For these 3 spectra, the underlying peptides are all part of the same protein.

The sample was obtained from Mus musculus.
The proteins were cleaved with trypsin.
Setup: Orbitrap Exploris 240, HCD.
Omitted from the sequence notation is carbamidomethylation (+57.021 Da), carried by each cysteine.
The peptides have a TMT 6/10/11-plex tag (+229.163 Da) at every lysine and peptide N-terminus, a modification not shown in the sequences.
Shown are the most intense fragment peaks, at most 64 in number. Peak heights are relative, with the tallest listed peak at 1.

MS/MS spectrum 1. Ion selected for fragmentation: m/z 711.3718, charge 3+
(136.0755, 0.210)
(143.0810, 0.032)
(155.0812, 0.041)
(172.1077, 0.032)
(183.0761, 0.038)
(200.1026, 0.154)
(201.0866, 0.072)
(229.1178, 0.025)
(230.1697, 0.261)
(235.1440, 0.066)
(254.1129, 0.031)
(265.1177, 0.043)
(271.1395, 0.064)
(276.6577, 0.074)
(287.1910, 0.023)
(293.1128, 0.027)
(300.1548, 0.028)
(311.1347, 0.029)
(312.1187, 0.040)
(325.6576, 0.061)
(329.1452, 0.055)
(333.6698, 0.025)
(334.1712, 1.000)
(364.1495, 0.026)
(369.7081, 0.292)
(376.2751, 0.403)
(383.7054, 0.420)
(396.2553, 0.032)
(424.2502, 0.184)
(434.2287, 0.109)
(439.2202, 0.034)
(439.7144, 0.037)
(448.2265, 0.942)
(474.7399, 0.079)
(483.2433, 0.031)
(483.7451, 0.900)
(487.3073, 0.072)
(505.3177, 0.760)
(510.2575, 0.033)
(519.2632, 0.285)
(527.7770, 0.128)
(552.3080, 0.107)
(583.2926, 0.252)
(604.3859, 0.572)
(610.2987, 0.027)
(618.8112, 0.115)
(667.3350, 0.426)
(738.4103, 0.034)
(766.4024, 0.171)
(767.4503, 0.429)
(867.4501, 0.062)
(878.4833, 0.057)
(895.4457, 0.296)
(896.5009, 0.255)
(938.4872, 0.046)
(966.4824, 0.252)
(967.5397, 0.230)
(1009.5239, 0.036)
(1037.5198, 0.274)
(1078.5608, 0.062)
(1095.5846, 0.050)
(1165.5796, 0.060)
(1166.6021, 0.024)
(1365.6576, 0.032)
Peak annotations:
376.2751  y1
505.3177  y2
604.3859  y3
767.4503  y4
1095.5846  y7
287.1910  b1
424.2502  b2
552.3080  b3
276.6577  b3++
667.3350  b4
334.1712  b4++
766.4024  b5
383.7054  b5++
895.4457  b6
448.2265  b6++
966.4824  b7
483.7451  b7++
1037.5198  b8
519.2632  b8++
1165.5796  b9
583.2926  b9++
618.8112  b10++
1365.6576  b11
487.3073  y2-H2O
878.4833  y5-H2O
1078.5608  y7-NH3
325.6576  b4-NH3++
439.2202  b6-H2O++
439.7144  b6-NH3++
474.7399  b7-H2O++
510.2575  b8-H2O++
610.2987  b10-NH3++
396.2553  a2
738.4103  a5
867.4501  a6
938.4872  a7
1009.5239  a8
143.0810  internal AA
172.1077  internal AQ-CO
183.0761  internal EA-H2O
200.1026  internal AQ
201.0866  internal EA
229.1178  internal VE
265.1177  internal EY-CO
271.1395  internal AAQ
293.1128  internal EY
300.1548  internal VEA
311.1347  internal QAE-H2O
329.1452  internal QAE
364.1495  internal AEY
136.0755  imm Y
230.1697  intact tag
Peptide call: GHQDVEAAQAEYVEK 0.99

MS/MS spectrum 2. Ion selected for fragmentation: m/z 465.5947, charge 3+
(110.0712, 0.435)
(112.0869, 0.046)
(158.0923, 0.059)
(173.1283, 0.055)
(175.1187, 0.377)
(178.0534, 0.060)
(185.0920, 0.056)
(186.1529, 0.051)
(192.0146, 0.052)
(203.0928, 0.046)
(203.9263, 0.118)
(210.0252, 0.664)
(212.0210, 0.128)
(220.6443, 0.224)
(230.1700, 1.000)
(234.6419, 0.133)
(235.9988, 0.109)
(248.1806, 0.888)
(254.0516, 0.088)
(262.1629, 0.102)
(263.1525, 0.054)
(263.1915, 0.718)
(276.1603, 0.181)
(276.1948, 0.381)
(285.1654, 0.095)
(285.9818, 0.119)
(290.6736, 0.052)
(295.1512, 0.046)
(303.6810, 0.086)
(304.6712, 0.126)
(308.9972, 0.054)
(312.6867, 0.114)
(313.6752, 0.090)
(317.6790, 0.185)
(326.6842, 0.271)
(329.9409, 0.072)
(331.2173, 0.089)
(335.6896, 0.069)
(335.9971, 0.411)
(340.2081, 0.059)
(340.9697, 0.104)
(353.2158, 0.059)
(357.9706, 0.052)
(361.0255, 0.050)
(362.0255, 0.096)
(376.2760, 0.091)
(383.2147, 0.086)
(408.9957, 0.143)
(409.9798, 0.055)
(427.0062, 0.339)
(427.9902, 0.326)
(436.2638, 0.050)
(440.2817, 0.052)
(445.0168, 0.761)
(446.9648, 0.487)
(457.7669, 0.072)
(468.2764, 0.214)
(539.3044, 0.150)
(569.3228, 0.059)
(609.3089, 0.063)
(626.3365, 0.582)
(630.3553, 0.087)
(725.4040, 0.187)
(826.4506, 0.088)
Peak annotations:
175.1187  y1
383.2147  y3
539.3044  y5
626.3365  y6
313.6752  y6++
725.4040  y7
826.4506  y8
331.2173  b1
468.2764  b2
234.6419  b2++
569.3228  b3
285.1654  b3++
335.6896  b4++
158.0923  y1-NH3
295.1512  y2-NH3
609.3089  y6-NH3
276.1603  b3-H2O++
326.6842  b4-H2O++
440.2817  a2
110.0712  imm H
112.0869  imm R-NH3
230.1700  intact tag
Peptide call: THTTVSGVAHR 0.99

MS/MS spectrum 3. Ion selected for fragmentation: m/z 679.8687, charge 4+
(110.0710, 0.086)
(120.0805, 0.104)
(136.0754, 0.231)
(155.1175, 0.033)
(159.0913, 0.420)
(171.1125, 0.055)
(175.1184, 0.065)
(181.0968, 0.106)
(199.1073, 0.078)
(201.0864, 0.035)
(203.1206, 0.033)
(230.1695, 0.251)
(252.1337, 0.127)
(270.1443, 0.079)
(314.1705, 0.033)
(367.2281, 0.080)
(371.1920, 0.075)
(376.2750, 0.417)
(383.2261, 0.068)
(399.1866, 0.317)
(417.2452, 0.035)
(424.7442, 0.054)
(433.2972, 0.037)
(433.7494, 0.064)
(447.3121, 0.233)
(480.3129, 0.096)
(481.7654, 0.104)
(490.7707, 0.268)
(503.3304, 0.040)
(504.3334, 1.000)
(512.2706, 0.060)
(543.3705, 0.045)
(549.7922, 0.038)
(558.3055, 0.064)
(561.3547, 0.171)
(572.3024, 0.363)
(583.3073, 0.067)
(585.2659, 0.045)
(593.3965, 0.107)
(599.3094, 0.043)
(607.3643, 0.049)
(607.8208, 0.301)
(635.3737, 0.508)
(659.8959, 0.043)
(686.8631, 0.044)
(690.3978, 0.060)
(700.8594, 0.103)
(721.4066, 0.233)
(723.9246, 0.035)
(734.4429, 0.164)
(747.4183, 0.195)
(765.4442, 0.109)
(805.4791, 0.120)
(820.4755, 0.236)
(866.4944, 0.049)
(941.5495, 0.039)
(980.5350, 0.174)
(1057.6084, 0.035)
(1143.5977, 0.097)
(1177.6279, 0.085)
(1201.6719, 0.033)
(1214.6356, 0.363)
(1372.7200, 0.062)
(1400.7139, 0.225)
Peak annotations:
376.2750  y1
447.3121  y2
504.3334  y3
635.3737  y4
734.4429  y5
805.4791  y6
367.2281  b1
480.3129  b2
593.3965  b3
765.4442  b5
383.2261  b5++
866.4944  b6
433.7494  b6++
980.5350  b7
490.7707  b7++
1143.5977  b8
572.3024  b8++
1214.6356  b9
607.8208  b9++
1400.7139  b10
700.8594  b10++
1201.6719  y10-H2O
424.7442  b6-H2O++
481.7654  b7-H2O++
599.3094  b9-NH3++
1372.7200  a10
171.1125  internal LG
181.0968  internal PT-H2O
199.1073  internal PT
201.0864  internal AE
252.1337  internal PTA-H2O
270.1443  internal PTA
314.1705  internal AEI
399.1866  internal PTAE
512.2706  internal PTAEI
583.3073  internal PTAEIA
110.0710  imm H
136.0754  imm Y
159.0913  imm W
230.1695  intact tag
Peptide call: HLLGDTNYAWPTAEIAVMGAK 0.99

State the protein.
Propionyl-CoA carboxylase beta chain, mitochondrial (Pccb, Q99MN9).

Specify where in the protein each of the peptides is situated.
THTTVSGVAHR (251-261), HLLGDTNYAWPTAEIAVMGAK (448-468), GHQDVEAAQAEYVEK (477-491).

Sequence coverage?
The covered part amounts to 47 of 541 residues (9%).